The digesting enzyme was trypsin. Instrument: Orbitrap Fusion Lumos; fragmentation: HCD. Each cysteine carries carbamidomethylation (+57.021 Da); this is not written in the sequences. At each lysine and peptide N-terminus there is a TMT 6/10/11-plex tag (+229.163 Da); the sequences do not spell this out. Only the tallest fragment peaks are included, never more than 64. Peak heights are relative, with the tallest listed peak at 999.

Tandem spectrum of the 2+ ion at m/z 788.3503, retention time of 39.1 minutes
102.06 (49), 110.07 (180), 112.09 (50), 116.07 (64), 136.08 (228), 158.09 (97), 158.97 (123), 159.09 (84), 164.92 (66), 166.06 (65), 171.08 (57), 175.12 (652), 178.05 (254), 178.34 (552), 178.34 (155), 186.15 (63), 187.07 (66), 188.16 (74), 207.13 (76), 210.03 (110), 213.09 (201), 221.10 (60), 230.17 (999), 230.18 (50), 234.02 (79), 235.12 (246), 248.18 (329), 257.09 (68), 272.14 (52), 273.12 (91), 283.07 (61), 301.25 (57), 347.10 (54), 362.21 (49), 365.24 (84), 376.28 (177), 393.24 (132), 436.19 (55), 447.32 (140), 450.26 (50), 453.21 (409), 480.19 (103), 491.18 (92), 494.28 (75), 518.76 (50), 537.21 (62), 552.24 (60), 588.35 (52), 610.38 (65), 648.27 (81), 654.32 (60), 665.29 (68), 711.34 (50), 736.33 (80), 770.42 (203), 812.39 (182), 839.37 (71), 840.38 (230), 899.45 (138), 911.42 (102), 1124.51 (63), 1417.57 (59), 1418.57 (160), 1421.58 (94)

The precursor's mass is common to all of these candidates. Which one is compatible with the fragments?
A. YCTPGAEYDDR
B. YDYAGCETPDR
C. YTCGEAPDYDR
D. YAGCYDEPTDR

Option C. Matched b and y ions by option: 3 for A, 2 for B, 10 for C and 2 for D.

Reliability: very high, 99%
Labelled peaks: 102.06 Imm-E | 112.09 Imm-R-NH3 | 136.08 Imm-Y | 158.09 y1-NH3 | 175.12 y1 | 230.17 cleaved tag | 272.14 y2-H2O | 273.12 y2-NH3 | 347.10 int CGE | 365.24 a1 | 393.24 b1 | 436.19 y3-NH3 | 453.21 y3 | 491.18 int PDYD | 494.28 b2 | 648.27 y5-NH3 | 654.32 b3 | 665.29 y5 | 711.34 b4 | 736.33 y6 | 812.39 a5 | 840.38 b5 | 911.42 b6